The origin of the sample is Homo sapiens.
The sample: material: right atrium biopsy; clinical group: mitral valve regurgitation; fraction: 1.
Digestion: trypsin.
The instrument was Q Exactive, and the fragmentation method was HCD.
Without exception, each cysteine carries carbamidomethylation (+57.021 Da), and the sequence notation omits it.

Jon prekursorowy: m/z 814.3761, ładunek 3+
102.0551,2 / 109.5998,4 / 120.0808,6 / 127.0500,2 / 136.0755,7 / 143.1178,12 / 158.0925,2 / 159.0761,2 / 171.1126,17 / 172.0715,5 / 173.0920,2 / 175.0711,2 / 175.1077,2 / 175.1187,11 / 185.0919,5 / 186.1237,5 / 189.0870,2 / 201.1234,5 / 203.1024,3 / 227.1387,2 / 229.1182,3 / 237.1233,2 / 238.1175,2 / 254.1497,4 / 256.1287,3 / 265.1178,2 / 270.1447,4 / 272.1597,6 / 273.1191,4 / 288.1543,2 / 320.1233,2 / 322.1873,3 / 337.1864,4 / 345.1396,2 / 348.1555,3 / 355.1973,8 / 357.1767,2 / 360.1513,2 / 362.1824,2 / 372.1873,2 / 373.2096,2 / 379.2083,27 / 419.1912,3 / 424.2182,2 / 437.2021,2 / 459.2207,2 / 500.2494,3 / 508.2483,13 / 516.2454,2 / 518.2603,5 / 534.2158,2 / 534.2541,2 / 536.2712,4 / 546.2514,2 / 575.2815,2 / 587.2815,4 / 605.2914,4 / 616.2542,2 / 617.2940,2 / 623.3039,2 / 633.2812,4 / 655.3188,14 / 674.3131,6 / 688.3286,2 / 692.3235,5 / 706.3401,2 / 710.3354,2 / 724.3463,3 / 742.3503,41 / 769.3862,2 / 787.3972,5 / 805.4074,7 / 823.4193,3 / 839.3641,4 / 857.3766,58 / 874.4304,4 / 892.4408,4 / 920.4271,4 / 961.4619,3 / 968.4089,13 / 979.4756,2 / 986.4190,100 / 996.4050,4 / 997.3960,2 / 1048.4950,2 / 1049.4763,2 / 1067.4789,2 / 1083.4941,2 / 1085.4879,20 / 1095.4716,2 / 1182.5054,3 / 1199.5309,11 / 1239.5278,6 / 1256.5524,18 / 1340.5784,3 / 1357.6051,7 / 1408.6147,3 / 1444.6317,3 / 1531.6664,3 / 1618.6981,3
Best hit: VATTYSSLSSSTGNVEDSFEGFR
Reliability: 0.99
Elemental formula: C104H157N27O41
Theoretical neutral mass: 2440.1030 Da
Precursor mass error: +1.4 ppm
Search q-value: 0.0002
Source protein: Isoform 6 of PDZ and LIM domain protein 5 (PDLIM5, Q96HC4-6)
Residues: 238-260
Precursor neutral mass: 2440.106 Da
Fragment assignments:
  102.0551 Imm-E
  120.0808 Imm-F
  136.0755 Imm-Y
  143.1178 a2
  158.0925 y1-NH3
  159.0761 int TG
  171.1126 b2
  172.0715 int GN
  173.0920 int AT
  175.0711 int SS
  175.1077 int TT-CO
  175.1187 y1
  185.0919 int TT-H2O
  189.0870 int ST
  201.1234 int SL
  203.1024 int TT
  229.1182 int VE
  237.1233 int TY-CO
  254.1497 b3-H2O
  265.1178 int TY
  270.1447 int SSL-H2O
  272.1597 b3
  273.1191 int TGN
  288.1543 int SSL
  322.1873 y2
  355.1973 b4-H2O
  360.1513 int STGN
  362.1824 y3-NH3
  372.1873 int TGNV
  373.2096 b4
  379.2083 y3
  437.2021 int ATTY
  508.2483 y4
  518.2603 b5-H2O
  536.2712 b5
  605.2914 b6-H2O
  623.3039 b6
  655.3188 y5
  692.3235 b7-H2O
  710.3354 b7
  724.3463 y6-H2O
  742.3503 y6
  805.4074 b8-H2O
  823.4193 b8
  839.3641 y7-H2O
  857.3766 y7
  892.4408 b9-H2O
  968.4089 y8-H2O
  979.4756 b10-H2O
  986.4190 y8
  1067.4789 y9-H2O
  1085.4879 y9
  1182.5054 y10-NH3
  1199.5309 y10
  1239.5278 y11-NH3
  1256.5524 y11
  1340.5784 y12-NH3
  1357.6051 y12
  1444.6317 y13
  1531.6664 y14
  1618.6981 y15